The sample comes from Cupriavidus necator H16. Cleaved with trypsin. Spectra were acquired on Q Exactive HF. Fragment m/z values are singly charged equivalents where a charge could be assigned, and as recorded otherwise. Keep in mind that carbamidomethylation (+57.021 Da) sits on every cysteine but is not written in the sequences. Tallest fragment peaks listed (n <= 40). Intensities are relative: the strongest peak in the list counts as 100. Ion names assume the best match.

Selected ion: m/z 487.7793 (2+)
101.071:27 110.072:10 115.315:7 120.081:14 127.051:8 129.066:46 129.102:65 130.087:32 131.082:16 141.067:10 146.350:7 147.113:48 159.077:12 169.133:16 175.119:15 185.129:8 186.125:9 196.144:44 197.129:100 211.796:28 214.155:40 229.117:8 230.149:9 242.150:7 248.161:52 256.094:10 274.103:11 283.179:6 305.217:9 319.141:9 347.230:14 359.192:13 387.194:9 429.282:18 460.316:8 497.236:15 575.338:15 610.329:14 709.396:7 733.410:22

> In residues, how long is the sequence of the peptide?
Peptide length = 9 residues.

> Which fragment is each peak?
147.113 (y1 +K); 248.161 (y2 +T); 347.230 (y3 +V); 460.316 (y4 +L); 575.338 (y5 +D); 733.410 (y7 +GT); 242.150 (b2 +QI); 129.102 (y1-H2O); 130.087 (y1-NH3); 230.149 (y2-H2O); 497.236 (b5-H2O); 101.071 (a1); 214.155 (a2); 256.094 (int GTD-H2O); 274.103 (int GTD)

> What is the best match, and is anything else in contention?
QIGTDLVTK [0.99]

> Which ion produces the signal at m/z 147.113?
The signal at m/z 147.113 corresponds to y1, namely the last residue (K), charge 1+.

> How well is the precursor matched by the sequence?
The theoretical m/z is 487.7795, which gives an error of -0.4 ppm.

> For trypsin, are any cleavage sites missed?
Zero missed sites.

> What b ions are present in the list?
b2.